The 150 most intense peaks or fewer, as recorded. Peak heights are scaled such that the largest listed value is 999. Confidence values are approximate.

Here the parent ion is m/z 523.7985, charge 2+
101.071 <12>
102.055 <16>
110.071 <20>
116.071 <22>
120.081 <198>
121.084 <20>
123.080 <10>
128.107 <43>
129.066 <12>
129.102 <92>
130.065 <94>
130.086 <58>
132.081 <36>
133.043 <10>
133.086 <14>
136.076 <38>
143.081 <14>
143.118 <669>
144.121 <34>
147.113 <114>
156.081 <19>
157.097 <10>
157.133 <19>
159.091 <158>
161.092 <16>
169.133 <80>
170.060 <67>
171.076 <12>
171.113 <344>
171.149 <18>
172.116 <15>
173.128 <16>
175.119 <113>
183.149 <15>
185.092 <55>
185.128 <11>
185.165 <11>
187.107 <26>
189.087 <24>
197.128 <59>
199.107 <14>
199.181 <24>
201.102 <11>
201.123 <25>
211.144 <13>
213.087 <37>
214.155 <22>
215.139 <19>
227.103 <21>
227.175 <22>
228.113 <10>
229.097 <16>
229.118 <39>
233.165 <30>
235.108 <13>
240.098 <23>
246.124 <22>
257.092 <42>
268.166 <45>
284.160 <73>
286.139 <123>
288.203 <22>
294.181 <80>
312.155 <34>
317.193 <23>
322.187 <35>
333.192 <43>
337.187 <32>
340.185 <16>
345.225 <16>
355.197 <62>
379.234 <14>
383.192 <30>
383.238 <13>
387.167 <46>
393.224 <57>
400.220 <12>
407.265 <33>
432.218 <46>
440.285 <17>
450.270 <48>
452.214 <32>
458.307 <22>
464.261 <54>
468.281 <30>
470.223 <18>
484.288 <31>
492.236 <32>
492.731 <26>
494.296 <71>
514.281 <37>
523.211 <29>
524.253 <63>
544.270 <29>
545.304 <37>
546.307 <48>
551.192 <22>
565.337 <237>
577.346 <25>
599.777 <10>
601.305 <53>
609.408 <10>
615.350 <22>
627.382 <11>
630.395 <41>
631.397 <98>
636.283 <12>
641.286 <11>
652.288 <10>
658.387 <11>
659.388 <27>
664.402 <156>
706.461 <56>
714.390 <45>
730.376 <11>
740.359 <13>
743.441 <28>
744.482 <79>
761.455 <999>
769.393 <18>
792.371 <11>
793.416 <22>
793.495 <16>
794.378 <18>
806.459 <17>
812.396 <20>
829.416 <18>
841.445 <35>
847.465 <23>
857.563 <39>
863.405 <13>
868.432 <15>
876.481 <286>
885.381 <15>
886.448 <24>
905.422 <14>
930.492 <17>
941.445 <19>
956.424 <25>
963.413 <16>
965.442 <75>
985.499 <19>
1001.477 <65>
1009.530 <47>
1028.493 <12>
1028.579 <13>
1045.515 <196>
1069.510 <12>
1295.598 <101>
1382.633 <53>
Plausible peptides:
1. GLDPVASIFK	near certain
Chemical formula: C49H79N11O14; Mass error: +1.6 ppm; Intensity explained: 53%; Cleavages seen: 8 of 9; Neutral mass: 1045.582 Da; Residues the ladder does not order: G1-L2
Explained peaks:
| m/z | ion |
|---|---|
| 120.081 | imm F |
| 121.084 | imm F 13C |
| 129.102 | y1-H2O |
| 130.086 | y1-NH3 |
| 143.118 | a2 |
| 144.121 | a2 13C |
| 147.113 | y1 |
| 169.133 | internal-PV-CO |
| 171.113 | b2 |
| 172.116 | b2 13C |
| 173.128 | internal-SI-CO |
| 185.092 | internal-DP-CO |
| 197.128 | internal-PV |
| 201.123 | internal-SI |
| 213.087 | internal-DP |
| 229.118 | internal-LD |
| 268.166 | internal-PVA |
| 286.139 | b3 |
| 294.181 | y2 |
| 312.155 | internal-DPV |
| 355.197 | a4 |
| 383.192 | b4 |
| 407.265 | y3 |
| 468.281 | internal-PVASI |
| 494.296 | y4 |
| 565.337 | y5 |
| 615.350 | internal-PVASIF |
| 664.402 | y6 |
| 743.441 | y7-H2O |
| 761.455 | y7 |
| 876.481 | y8 |

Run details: Sample organism: Nicotiana benthamiana. Sample details: material: leaf nuclear fractions and isolated Cajal bodies; extract: fluorescence-activated sorted nuclei and particles, crosslink reversed; method: label-free, Orbitrap Exploris 480, top20 HCD; pooled peak list. Protease used: trypsin. Where isotope peaks gave a fragment's charge, it was converted to its singly charged m/z.